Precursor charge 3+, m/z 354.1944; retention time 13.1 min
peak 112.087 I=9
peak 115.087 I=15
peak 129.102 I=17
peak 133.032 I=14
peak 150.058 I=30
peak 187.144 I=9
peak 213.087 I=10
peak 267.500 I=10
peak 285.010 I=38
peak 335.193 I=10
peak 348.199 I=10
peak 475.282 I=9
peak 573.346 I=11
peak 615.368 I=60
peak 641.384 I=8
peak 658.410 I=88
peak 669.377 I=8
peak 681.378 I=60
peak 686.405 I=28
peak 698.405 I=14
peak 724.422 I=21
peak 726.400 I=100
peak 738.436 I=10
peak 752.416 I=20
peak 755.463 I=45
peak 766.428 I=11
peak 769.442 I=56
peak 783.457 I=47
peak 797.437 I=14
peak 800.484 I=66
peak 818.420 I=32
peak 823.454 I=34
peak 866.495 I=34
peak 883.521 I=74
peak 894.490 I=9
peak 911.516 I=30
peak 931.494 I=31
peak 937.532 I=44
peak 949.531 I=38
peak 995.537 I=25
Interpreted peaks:
* 150.058 = y1 +M
* 615.368 = b5
* 686.405 = b6 +A
* 783.457 = b7 +P
* 911.516 = b8 +Q
* 669.377 = b6-NH3
* 335.193 = b6-NH3^2
* 766.428 = b7-NH3
* 894.490 = b8-NH3
* 658.410 = a6
* 755.463 = a7
* 883.521 = a8
* 112.087 = immonium R-NH3
Peptide matches:
#1 RSSKRAPQM | secure, 99%
Modified residues: none
Chemical formula: C42H77N17O13S
Monoisotopic mass: 1059.5607 Da
Precursor error: +0.6 ppm
Explained intensity: 37%
Bonds covered: 4 of 8
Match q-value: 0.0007
Protein's organism: Homo sapiens
Measured neutral mass: 1059.561 Da
Residues whose order the peaks leave open: R1-R5

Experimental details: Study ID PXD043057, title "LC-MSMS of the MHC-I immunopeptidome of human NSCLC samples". The biological source of the sample is Homo sapiens. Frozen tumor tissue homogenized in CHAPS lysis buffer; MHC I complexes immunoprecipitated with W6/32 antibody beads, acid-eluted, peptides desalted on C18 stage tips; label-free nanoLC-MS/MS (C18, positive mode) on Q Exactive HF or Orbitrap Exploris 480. Digestion enzyme: none used.